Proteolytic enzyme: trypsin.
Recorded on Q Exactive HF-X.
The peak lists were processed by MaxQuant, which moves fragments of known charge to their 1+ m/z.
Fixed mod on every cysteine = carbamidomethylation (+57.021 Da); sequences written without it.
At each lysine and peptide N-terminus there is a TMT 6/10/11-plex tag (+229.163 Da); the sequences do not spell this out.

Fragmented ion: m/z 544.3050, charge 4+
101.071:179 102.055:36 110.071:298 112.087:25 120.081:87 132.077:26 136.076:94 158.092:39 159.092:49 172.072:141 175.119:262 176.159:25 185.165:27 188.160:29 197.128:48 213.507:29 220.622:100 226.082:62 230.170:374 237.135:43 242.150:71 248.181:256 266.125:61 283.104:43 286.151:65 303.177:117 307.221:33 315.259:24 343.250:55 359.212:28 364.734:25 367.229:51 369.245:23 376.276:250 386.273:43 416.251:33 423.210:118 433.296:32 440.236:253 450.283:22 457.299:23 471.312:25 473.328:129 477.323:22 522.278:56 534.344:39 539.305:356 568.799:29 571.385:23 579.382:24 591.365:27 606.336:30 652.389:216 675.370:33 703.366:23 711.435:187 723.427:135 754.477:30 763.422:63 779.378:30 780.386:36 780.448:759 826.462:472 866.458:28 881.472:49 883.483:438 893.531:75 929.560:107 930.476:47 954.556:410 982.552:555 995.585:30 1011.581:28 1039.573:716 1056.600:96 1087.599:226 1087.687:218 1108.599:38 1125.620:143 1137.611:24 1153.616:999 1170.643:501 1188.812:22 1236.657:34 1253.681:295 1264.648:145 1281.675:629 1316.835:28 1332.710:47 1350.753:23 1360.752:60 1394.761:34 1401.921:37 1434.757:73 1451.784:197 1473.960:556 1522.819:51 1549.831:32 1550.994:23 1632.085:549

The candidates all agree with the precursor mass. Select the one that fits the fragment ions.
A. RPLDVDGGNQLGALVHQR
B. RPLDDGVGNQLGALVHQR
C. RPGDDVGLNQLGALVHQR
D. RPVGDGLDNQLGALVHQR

B, RPLDDGVGNQLGALVHQR. Matching the b and y ions to the spectrum gives 18 for A, 20 for B, 16 for C and 16 for D.

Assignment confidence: near certain
Interpreted peaks: 101.071 (imm Q), 110.071 (imm H), 112.087 (imm R-17), 158.092 (y1-17), 172.072 (int. GN), 175.119 (y1), 220.622 (y3(2+)), 230.170 (intact tag), 237.135 (int. VH), 242.150 (int. QL), 266.125 (int. HQ), 286.151 (y2-17), 303.177 (y2), 386.273 (b1), 423.210 (y3-17), 440.236 (y3), 522.278 (y4-17), 539.305 (y4), 568.799 (b9-17(2+)), 579.382 (b3-17), 652.389 (y5), 711.435 (b4), 723.427 (y6), 763.422 (y7-17), 780.448 (y7), 826.462 (b5), 866.458 (b6-17), 883.483 (b6), 893.531 (y8), 954.556 (a7), 982.552 (b7), 1011.581 (a8), 1039.573 (b8), 1087.599 (prec(2+)), 1125.620 (a9), 1153.616 (b9), 1253.681 (a10), 1264.648 (b10-17), 1281.675 (b10), 1394.761 (b11), 1434.757 (b12-17), 1451.784 (b12), 1522.819 (b13)